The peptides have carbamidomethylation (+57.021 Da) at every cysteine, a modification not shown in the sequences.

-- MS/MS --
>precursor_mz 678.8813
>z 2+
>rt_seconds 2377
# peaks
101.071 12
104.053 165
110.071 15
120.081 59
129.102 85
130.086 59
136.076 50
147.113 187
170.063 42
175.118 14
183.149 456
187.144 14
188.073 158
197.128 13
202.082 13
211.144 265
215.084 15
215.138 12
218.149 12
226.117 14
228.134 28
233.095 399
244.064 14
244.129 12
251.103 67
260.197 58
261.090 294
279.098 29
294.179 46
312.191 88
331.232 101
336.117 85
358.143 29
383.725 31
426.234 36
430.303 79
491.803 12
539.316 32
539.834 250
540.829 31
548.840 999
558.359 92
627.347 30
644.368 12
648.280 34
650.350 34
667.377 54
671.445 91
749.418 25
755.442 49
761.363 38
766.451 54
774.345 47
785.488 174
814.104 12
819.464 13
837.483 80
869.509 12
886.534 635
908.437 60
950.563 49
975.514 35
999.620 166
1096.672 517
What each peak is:
y1 147.113
y2 260.197
y3 331.232
y4 430.303
y5 558.359
y6 671.445
y7 785.488
y8 886.534
y9 999.620
y10 1096.672
y10 2+ 548.840
b2 261.090
b3 358.143
y1-H2O 129.102
y1-NH3 130.086
y8-NH3 869.509
y9-NH3 2+ 491.803
y10-H2O 2+ 539.834
a2 233.095
PL-CO internal 183.149
LT-CO internal 187.144
LT-H2O internal 197.128
PL internal 211.144
LT internal 215.138
NL internal 228.134
PLT-H2O internal 294.179
PLT internal 312.191
PLTN internal 426.234
PLTNL internal 539.316
PLTNLQ internal 667.377
imm(Q) 101.071
imm(M) 104.053
Best candidate: MEPLTNLQVAIK
Match confidence: very strong
PTMs: none | Elemental formula: C60H105N15O18S | Matched intensity: 82% | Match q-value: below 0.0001 | Source protein: AP complex subunit beta (NEZAVI_LOCUS11717, A0A9P0MS76) | Location: 772-783 | Taxon: Nezara viridula | Residues the ladder does not order: M1-E2

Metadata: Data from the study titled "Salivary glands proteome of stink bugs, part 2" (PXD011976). The analysed material came from Nezara viridula. Sample conditions: material: salivary glands; sex and stage: mature female; extract: soluble protein extract, trypsin digest. The protease here was trypsin. Instrument: Q Exactive Plus.